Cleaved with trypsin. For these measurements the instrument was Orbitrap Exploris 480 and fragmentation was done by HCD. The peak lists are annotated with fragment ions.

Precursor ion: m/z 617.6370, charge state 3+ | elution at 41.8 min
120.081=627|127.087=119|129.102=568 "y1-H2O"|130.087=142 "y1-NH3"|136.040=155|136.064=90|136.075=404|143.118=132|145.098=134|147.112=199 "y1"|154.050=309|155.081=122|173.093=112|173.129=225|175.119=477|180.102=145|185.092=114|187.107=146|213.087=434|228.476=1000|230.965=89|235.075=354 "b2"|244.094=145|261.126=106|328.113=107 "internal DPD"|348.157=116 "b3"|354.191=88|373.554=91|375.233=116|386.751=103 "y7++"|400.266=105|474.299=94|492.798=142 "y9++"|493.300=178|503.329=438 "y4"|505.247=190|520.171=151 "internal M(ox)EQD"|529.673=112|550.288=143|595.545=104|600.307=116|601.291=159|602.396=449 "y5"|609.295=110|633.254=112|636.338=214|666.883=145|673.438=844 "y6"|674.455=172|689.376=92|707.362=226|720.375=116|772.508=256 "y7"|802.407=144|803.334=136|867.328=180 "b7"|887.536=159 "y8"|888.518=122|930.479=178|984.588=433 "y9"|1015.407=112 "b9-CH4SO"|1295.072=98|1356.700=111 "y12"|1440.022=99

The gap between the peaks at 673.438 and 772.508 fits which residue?
The spacing of 99.070 matches valine (V), whose residue mass is 99.068.

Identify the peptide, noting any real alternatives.
SM(ox)LM(ox)EQDPDVAVTVRK, confident, 99%